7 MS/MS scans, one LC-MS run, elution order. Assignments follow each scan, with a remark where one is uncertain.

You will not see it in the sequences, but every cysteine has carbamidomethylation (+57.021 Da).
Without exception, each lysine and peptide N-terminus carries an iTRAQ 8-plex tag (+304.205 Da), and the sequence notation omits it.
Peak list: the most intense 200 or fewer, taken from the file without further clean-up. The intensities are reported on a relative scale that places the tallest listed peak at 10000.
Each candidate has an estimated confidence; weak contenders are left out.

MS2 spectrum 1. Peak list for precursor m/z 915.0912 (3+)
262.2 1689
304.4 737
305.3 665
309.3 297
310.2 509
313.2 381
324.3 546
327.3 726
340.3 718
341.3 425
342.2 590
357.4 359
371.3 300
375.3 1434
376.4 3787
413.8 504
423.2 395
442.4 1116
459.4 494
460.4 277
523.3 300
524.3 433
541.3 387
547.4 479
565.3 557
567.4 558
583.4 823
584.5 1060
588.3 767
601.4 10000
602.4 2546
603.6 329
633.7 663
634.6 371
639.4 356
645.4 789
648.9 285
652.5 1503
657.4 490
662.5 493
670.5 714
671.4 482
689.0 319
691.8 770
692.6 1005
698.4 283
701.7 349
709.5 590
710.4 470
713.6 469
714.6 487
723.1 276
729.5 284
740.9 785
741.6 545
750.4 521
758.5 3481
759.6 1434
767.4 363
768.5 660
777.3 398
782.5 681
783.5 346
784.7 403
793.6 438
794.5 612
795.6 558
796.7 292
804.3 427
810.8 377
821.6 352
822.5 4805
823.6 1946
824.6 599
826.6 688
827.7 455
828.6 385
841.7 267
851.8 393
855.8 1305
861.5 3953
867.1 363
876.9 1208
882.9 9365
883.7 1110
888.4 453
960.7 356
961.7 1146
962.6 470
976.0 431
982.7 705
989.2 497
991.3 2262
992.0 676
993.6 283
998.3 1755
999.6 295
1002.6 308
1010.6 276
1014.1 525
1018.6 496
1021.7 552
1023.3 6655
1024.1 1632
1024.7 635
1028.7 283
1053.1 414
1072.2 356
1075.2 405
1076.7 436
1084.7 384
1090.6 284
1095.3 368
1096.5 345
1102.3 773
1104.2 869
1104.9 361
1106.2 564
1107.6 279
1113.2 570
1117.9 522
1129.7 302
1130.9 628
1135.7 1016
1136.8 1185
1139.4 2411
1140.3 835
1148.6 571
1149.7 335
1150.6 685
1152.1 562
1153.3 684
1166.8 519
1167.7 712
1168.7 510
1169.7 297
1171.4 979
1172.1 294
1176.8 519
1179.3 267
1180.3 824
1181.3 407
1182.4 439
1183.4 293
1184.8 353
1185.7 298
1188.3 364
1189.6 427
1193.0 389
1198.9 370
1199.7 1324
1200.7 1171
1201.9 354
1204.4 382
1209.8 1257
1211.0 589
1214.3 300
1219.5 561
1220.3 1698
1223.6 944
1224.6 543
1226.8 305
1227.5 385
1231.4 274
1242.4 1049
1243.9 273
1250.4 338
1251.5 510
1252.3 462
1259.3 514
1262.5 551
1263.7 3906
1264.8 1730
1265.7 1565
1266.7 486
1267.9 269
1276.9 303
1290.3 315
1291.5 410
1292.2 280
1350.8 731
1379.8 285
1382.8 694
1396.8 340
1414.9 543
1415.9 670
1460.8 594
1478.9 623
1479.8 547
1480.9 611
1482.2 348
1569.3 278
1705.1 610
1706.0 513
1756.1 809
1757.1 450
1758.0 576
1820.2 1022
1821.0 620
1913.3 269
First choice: AM(+15.99)EGIPTQDSQPEDRS(+79.97)PELSR
Confidence: 95%
Could also be: nothing close
Peaks accounted for: 262.2 [y2]; 375.3 [y3]; 376.4 [b1]; 583.4 [y5-H2O]; 584.5 [y10-H3PO4²⁺]; 601.4 [y5]; 602.4 [y5 M+1]; 652.5 [b3]; 670.5 [y6-H3PO4]; 709.5 [b4]; 822.5 [b5]; 823.6 [b5 M+1]; 826.6 [y7-H3PO4]; 827.7 [y7-H3PO4 M+1]; 882.9 [prec-H3PO4³⁺]; 961.7 [y16²⁺]; 1002.6 [b7-H2O]; 1023.3 [b16-H3PO4²⁺]; 1135.7 [y20-H3PO4²⁺]; 1148.6 [b8]; 1149.7 [b8 M+1]; 1150.6 [y9-H2O]; 1167.7 [y10-H3PO4]; 1263.7 [b9]; 1264.8 [b9 M+1]; 1350.8 [b10]; 1478.9 [b11]; 1479.8 [b11 M+1]

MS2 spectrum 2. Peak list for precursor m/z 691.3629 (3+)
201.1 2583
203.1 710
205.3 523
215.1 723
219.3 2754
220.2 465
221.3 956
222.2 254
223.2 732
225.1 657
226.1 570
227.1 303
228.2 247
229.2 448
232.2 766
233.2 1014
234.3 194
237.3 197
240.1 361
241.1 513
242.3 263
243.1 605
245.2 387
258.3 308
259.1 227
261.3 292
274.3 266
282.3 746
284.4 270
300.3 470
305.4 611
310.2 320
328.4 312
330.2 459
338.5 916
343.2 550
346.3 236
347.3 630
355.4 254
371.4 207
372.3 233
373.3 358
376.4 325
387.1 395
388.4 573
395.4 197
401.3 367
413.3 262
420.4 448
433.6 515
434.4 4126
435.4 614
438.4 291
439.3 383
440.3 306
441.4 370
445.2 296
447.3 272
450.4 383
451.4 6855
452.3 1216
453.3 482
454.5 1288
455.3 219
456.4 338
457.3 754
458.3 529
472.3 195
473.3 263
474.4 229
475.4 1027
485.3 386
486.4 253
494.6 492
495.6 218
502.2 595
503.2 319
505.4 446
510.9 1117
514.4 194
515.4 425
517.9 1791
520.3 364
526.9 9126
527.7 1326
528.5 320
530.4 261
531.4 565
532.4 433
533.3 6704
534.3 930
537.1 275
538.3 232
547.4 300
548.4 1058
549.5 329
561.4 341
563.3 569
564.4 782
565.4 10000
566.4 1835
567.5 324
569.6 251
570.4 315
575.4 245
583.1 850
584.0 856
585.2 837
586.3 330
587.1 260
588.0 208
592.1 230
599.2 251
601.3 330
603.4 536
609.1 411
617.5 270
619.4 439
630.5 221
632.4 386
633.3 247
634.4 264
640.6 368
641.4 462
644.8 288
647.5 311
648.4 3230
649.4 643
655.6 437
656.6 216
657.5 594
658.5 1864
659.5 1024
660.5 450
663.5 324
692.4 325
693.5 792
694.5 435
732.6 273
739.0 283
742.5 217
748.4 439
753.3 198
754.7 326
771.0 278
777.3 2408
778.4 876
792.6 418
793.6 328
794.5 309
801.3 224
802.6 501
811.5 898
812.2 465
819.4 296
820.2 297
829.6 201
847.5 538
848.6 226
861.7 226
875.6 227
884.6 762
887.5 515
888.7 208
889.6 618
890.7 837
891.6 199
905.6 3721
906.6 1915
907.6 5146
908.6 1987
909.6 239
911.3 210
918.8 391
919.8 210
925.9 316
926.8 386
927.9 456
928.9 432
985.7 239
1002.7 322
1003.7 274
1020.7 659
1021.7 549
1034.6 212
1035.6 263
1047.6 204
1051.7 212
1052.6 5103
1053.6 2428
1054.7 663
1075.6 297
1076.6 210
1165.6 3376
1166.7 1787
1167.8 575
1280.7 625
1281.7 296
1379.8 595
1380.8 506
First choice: EVDEQM(+15.99)LN(+0.98)VQNK
Confidence: 98%
Could also be: nothing close
Peaks accounted for: 434.4 [b1]; 435.4 [b1 M+1]; 451.4 [y1]; 452.3 [y1 M+1]; 454.5 [y5²⁺]; 510.9 [y6²⁺]; 517.9 [b6-H2O²⁺]; 526.9 [b6²⁺]; 533.3 [b2]; 534.3 [b2 M+1]; 548.4 [y2-NH3]; 549.5 [y2-NH3 M+1]; 565.4 [y2]; 566.4 [y2 M+1]; 648.4 [b3 or y8²⁺]; 693.5 [y3]; 694.5 [y3 M+1]; 777.3 [b4]; 778.4 [b4 M+1]; 792.6 [y4]; 905.6 [b5]; 906.6 [b5 M+1]; 907.6 [y5]; 908.6 [y5 M+1]; 1020.7 [y6]; 1052.6 [b6]; 1053.6 [b6 M+1]; 1165.6 [b7]; 1166.7 [b7 M+1]; 1280.7 [b8]; 1281.7 [b8 M+1]; 1379.8 [b9]; 1380.8 [b9 M+1]

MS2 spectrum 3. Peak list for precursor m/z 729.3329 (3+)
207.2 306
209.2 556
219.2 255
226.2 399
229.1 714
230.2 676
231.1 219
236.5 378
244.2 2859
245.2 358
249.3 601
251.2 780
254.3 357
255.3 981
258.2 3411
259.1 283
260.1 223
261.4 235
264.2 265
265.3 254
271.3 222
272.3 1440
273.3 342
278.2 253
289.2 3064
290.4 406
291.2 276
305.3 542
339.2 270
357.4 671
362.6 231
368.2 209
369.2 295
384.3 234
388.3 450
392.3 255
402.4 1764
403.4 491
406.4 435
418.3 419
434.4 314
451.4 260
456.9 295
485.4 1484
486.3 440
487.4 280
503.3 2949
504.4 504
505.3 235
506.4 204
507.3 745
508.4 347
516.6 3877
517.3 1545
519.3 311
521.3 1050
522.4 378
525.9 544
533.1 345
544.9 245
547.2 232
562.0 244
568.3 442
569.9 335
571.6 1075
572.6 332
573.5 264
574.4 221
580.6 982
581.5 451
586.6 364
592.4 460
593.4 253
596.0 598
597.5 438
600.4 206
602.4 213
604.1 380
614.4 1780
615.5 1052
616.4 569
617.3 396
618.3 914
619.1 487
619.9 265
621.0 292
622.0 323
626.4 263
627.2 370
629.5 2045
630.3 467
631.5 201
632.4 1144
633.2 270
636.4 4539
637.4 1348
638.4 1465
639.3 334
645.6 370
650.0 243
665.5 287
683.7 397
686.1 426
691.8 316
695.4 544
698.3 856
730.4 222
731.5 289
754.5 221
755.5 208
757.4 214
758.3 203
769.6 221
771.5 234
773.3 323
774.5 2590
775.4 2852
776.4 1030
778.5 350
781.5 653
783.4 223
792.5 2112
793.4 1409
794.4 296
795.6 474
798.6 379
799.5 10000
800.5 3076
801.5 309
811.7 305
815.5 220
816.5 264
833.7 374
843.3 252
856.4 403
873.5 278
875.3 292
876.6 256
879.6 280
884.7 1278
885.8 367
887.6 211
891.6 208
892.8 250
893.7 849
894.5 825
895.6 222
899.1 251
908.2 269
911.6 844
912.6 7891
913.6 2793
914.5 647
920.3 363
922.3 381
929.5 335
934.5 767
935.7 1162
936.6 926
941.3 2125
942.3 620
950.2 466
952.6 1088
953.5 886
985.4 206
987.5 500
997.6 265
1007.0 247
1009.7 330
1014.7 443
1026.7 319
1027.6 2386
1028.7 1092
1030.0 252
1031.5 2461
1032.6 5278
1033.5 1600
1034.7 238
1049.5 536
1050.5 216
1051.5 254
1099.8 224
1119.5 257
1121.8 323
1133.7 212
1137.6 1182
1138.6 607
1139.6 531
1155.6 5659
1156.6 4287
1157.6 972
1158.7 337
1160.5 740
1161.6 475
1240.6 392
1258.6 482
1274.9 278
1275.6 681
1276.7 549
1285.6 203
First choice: no reliable match

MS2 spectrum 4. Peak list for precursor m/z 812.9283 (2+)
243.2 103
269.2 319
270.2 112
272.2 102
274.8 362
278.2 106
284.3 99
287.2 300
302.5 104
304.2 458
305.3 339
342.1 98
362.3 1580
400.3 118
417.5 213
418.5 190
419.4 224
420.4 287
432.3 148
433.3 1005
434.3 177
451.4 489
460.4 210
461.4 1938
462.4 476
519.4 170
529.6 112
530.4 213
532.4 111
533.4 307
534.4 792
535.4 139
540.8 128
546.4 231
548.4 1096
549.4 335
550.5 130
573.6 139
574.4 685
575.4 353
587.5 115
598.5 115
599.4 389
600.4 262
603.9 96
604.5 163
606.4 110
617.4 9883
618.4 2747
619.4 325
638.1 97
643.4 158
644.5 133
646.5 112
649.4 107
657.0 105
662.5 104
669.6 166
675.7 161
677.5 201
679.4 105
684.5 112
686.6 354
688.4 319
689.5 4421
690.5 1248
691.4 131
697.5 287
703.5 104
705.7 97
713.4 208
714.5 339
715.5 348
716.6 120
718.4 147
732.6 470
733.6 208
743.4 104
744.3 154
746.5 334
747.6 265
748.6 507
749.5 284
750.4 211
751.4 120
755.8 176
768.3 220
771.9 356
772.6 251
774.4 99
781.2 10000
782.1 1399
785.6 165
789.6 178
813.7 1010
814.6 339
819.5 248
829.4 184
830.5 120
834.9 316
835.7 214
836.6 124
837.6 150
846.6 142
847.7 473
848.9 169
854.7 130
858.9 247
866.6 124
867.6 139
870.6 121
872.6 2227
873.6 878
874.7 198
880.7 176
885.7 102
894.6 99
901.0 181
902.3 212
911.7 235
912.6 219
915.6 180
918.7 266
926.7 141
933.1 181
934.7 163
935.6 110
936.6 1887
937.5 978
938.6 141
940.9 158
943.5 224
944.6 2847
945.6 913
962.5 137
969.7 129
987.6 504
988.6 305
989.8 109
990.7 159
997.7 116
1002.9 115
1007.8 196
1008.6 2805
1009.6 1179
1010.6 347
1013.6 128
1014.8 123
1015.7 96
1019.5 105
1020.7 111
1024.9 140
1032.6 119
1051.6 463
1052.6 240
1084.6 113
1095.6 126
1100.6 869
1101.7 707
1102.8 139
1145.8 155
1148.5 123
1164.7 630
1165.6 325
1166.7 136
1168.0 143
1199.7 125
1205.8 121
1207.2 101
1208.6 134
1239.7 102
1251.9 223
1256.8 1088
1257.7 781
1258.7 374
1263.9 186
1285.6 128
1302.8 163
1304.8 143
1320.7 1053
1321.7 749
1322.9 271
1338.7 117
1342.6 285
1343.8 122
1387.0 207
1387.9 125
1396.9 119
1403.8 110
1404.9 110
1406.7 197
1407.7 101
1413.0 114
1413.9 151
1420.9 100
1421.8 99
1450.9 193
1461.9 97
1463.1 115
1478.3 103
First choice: GVIDM(+15.99)GN(+0.98)SLIER
Confidence: 99%
Could also be: nothing close
Peaks accounted for: 287.2 [y2-NH3]; 304.2 [y2]; 362.3 [b1]; 433.3 [a2]; 461.4 [b2]; 462.4 [b2 M+1]; 530.4 [y4]; 546.4 [a3]; 574.4 [b3]; 599.4 [y5-H2O]; 617.4 [y5]; 618.4 [y5 M+1]; 689.5 [b4]; 690.5 [b4 M+1]; 714.5 [y6-H2O]; 715.5 [y6-NH3]; 716.6 [y6-NH3 M+1]; 732.6 [y6]; 733.6 [y6 M+1]; 936.6 [y8]; 937.5 [y8 M+1]; 1008.6 [b7]; 1009.6 [b7 M+1]; 1051.6 [y9]; 1052.6 [y9 M+1]; 1164.7 [y10]; 1165.6 [y10 M+1]

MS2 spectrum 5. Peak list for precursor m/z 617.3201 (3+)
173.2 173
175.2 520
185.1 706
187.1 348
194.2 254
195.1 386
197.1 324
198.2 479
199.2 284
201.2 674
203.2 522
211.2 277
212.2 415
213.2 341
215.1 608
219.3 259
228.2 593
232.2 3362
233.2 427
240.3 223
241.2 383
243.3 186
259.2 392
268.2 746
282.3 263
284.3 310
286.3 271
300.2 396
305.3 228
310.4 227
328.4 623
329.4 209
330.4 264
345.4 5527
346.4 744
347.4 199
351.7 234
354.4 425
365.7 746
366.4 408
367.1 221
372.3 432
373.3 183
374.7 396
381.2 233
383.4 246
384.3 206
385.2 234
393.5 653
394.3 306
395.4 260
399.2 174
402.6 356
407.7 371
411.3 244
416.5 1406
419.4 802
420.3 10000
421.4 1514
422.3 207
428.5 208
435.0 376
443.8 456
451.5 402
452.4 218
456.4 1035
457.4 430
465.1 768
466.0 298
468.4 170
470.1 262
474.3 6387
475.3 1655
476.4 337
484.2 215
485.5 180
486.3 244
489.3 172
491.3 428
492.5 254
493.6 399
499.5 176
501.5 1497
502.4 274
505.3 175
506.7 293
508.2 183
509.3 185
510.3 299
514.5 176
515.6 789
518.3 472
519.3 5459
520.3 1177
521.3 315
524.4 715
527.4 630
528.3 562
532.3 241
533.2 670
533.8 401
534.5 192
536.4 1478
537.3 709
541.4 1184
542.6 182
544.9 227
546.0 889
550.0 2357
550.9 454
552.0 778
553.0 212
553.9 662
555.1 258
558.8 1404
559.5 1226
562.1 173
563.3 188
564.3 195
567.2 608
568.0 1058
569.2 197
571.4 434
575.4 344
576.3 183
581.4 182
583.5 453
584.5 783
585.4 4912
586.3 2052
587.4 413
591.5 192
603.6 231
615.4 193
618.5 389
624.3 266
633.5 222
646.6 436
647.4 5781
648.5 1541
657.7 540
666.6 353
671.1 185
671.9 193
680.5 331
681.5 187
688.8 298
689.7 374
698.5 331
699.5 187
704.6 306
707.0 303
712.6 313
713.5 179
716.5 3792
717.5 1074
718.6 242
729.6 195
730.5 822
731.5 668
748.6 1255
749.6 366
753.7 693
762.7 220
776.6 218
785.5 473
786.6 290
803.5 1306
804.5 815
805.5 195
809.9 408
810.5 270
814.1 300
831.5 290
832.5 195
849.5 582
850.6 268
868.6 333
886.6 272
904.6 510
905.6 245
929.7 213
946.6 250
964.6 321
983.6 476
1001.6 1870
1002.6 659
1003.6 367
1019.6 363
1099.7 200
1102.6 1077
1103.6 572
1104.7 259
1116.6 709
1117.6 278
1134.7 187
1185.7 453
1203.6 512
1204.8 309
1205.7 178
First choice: unknown

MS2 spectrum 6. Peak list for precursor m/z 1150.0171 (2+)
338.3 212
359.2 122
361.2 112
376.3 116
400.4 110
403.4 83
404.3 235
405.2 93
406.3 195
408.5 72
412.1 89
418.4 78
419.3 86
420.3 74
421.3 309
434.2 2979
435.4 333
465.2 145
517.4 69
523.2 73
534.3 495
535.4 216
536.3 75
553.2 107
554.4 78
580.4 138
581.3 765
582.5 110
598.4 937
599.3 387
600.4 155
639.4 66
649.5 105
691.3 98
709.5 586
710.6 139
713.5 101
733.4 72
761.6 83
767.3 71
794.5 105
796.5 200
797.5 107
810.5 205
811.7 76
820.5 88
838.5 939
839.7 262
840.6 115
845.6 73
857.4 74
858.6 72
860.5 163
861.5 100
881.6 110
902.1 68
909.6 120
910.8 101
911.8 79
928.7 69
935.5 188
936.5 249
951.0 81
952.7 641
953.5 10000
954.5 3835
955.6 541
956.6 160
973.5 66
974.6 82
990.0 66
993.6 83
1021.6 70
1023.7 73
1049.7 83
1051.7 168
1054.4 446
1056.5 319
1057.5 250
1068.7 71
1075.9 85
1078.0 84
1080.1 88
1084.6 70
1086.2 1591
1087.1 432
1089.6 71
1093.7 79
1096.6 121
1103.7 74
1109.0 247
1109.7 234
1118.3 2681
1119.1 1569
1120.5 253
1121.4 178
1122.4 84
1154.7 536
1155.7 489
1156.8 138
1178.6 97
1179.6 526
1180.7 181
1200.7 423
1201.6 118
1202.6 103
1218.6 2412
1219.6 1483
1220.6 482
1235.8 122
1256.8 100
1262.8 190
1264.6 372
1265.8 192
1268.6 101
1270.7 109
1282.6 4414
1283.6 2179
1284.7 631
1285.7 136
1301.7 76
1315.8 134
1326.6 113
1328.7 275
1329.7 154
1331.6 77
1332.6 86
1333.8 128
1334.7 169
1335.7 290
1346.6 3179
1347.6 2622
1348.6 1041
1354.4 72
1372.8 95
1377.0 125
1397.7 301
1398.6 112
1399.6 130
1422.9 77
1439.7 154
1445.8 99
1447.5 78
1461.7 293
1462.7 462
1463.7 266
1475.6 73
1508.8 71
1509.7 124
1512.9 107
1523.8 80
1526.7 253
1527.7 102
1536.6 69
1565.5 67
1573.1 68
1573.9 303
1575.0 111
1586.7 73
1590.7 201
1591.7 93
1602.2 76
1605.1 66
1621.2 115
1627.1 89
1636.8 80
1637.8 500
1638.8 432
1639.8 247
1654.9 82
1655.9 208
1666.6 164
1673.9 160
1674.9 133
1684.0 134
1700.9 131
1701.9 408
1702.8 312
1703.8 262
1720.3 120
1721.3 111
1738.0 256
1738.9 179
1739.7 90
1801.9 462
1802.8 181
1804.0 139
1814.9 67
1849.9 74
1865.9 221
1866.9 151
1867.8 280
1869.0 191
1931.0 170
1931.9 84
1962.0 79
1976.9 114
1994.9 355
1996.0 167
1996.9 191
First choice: EFQEDPEM(+31.99)LMDLM(+15.99)YR
Confidence: 55%
Could also be: EFQEDPEMLM(+31.99)DLM(+15.99)YR (prob. 30%)
Same sequence; the site is what is uncertain.
Peaks accounted for (top candidate): 338.3 [y2]; 434.2 [b1]; 435.4 [b1 M+1]; 598.4 [y4]; 599.3 [y4 M+1]; 709.5 [b3]; 710.6 [b3 M+1]; 810.5 [a4]; 838.5 [b4]; 839.7 [b4 M+1]; 936.5 [b5-NH3]; 953.5 [b5]; 954.5 [b5 M+1]; 1120.5 [y8]; 1121.4 [y8 M+1]; 1179.6 [b7]; 1180.7 [b7 M+1]; 1328.7 [y10-H2O]; 1329.7 [y10-H2O M+1]; 1346.6 [y10]; 1347.6 [y10 M+1]; 1461.7 [y11]; 1590.7 [y12]; 1591.7 [y12 M+1]; 1701.9 [b11]; 1702.8 [b11 M+1]; 1865.9 [y14]; 1866.9 [y14 M+1]

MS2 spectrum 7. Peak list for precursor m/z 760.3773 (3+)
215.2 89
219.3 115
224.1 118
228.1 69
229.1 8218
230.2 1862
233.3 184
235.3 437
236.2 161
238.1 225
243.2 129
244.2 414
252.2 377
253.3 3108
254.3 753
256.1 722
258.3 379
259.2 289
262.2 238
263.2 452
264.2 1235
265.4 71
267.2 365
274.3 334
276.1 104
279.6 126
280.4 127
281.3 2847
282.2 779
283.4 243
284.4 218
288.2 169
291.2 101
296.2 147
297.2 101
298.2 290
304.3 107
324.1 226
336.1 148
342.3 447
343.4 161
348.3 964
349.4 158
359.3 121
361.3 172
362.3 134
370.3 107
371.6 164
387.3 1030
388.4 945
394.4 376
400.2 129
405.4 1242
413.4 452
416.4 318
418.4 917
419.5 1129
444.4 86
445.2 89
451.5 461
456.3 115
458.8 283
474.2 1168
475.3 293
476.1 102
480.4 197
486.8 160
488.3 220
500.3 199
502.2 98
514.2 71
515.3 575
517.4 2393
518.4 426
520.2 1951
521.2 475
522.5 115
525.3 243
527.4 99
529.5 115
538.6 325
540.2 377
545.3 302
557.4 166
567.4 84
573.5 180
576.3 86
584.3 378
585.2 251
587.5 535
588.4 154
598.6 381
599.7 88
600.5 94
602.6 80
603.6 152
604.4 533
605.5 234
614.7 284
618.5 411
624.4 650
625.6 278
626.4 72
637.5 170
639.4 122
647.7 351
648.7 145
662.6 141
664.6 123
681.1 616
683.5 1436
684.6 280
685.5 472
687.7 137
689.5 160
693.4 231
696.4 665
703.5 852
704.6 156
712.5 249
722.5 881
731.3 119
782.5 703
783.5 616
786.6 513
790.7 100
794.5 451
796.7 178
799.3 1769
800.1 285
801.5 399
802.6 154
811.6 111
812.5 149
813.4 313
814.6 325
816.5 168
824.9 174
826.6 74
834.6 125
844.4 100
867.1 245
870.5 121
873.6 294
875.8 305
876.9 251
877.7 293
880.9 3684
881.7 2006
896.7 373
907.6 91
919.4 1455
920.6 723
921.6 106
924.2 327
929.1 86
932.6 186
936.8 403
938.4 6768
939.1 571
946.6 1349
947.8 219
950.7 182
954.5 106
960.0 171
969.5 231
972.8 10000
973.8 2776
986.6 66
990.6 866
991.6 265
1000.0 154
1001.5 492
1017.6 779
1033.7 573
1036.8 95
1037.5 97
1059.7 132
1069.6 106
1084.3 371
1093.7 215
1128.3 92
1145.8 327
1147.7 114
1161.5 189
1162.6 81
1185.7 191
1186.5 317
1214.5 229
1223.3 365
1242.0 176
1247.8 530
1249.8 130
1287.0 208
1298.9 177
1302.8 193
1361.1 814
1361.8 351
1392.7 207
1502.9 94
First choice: IVSVGDDQEIHVYDCP(+15.99)I
Confidence: 70%
Could also be: something else (prob. 30%)
Peaks accounted for: 405.4 [y3]; 418.4 [b1]; 517.4 [b2]; 518.4 [b2 M+1]; 520.2 [y4]; 521.2 [y4 M+1]; 604.4 [b3]; 605.5 [b3 M+1]; 624.4 [b9²⁺]; 683.5 [y5]; 684.6 [y5 M+1]; 685.5 [b4-H2O]; 703.5 [b4]; 704.6 [b4 M+1]; 782.5 [y6]; 799.3 [b12²⁺]; 880.9 [b13²⁺]; 919.4 [y7]; 920.6 [y7 M+1]; 938.4 [b14²⁺]; 990.6 [b7]; 991.6 [b7 M+1]; 1247.8 [b9]

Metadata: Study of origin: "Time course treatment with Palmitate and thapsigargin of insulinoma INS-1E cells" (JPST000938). Taxon: Rattus rattus. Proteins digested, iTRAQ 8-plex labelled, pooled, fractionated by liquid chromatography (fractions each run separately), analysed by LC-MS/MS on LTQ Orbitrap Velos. Sample conditions: material: INS-1E insulinoma cells; strain: INS-1E. The enzyme used for digestion was trypsin. Fragmentation: CID; instrument: LTQ Orbitrap Velos. Fragment tolerance: 0.5 m/z.